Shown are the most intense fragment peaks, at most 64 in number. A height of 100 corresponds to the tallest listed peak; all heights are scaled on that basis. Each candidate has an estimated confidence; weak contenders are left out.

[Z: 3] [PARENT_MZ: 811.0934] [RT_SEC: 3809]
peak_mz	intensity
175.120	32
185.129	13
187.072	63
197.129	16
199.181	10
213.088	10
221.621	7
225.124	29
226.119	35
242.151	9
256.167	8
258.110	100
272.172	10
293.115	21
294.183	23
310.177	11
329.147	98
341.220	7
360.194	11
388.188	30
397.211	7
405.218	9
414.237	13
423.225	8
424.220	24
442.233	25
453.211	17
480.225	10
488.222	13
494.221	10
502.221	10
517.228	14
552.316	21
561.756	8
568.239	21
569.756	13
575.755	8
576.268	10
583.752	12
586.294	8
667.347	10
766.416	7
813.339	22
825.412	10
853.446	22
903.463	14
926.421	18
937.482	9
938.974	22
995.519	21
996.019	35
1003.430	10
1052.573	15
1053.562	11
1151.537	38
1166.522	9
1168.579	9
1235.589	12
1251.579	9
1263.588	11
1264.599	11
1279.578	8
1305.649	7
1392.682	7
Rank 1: DAAAILAGVKESHDSISVDKNYK
Posterior probability: 0.99
Close rivals: none
Modifications: none
Molecular formula: C105H171N29O37
Calculated mass: 2430.2391 Da
Precursor mass error: +7.9 ppm
Species: Kuenenia stuttgartiensis
Neutral mass: 2430.258 Da
Peaks accounted for:
* 185.129 = internal-AI
* 187.072 = b2
* 242.151 = internal-LAG
* 256.167 = internal-AAI
* 258.110 = b3
* 310.177 = y2
* 329.147 = b4
* 341.220 = internal-LAGV
* 414.237 = a5
* 424.220 = y3
* 442.233 = b5
* 453.211 = internal-HDSI
* 552.316 = y4
* 667.347 = y5
* 766.416 = y6
* 825.412 = y14++
* 853.446 = y7
* 903.463 = y16++
* 938.974 = y17++
* 995.519 = y18++
* 996.019 = b20-NH3++
* 1053.562 = y9
* 1305.649 = y11
* 1392.682 = y12

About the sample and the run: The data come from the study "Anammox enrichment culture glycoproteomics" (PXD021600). The study's record names Candidatus Kuenenia stuttgartensis and Candidatus Brocadia sapporoensis. Experimental condition: material: enrichment culture biomass. Cleaved with trypsin. MS2 spectra: HCD, acquired on Q Exactive.